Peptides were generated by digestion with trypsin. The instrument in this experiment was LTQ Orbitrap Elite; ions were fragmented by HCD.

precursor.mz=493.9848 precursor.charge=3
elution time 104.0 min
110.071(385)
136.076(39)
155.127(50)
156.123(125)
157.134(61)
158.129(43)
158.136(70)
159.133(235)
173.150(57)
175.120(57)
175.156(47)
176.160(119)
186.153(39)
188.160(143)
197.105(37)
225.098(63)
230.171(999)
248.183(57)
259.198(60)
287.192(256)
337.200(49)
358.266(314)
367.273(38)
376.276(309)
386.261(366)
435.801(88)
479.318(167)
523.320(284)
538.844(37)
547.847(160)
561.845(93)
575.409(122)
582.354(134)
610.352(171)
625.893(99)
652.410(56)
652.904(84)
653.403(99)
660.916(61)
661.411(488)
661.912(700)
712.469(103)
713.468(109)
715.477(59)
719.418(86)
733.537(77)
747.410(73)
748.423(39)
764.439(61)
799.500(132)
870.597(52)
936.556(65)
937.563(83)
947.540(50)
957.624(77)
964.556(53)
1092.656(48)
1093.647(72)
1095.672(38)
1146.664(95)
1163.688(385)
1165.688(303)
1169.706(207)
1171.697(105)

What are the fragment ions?
* 376.276 = y(1)
* 733.537 = y(2)
* 367.273 = y(2)²⁺
* 870.597 = y(3)
* 435.801 = y(3)²⁺
* 957.624 = y(4)
* 479.318 = y(4)²⁺
* 547.847 = y(5)²⁺
* 287.192 = b(1)
* 386.261 = b(2)
* 523.320 = b(3)
* 610.352 = b(4)
* 747.410 = b(5)
* 538.844 = y(5)-H2O²⁺
* 259.198 = a(1)
* 358.266 = a(2)
* 582.354 = a(4)
* 719.418 = a(5)
* 110.071 = imm(H)
* 230.171 = tag ion

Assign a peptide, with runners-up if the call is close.
  [+229.1629]-GVHSHK[+229.1629]K[+229.1629] (99%)